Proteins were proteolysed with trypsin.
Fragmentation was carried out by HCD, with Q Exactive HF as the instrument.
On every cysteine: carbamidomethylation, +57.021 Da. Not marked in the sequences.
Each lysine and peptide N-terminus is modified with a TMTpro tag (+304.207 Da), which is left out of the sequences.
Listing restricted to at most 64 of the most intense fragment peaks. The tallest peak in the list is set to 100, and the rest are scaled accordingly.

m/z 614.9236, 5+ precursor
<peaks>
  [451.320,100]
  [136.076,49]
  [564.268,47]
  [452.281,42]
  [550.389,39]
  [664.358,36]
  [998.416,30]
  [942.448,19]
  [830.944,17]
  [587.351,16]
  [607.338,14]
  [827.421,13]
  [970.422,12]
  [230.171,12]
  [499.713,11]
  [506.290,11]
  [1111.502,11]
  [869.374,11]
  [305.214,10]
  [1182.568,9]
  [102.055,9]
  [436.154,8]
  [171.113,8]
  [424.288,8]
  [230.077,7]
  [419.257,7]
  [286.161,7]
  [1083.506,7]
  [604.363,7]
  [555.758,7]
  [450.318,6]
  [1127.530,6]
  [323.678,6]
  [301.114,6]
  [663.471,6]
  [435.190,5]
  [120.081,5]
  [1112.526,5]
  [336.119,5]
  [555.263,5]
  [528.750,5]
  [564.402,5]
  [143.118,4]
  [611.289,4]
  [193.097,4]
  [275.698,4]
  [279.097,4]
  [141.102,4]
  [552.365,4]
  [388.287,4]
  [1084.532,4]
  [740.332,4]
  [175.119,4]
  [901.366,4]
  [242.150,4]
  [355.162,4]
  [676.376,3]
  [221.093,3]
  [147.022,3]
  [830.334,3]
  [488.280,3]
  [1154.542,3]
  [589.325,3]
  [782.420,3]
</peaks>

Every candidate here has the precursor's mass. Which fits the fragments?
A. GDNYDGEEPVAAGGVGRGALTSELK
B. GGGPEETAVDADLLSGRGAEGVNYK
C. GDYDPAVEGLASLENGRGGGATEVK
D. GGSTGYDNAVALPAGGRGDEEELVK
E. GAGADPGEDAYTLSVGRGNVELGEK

D; GGSTGYDNAVALPAGGRGDEEELVK.

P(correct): 0.99
Peak labels: 451.320 is y1+, 550.389 is y2+, 275.698 is y2++, 663.471 is y3+, 782.420 is y12++, 830.944 is y13++, 419.257 is b2+, 506.290 is b3+, 607.338 is b4+, 664.358 is b5+, 827.421 is b6+, 942.448 is b7+, 1127.530 is b9+, 452.281 is y5-H2O++, 488.280 is b3-H2O+, 589.325 is b4-H2O+, 143.118 is int AV-CO, 171.113 is int AV, 193.097 is int GY-CO, 221.093 is int GY, 230.077 is int DN, 242.150 is int AVA, 279.097 is int YD, 301.114 is int DNA, 336.119 is int GYD, 102.055 is Imm-E, 136.076 is Imm-Y, 305.214 is cleaved tag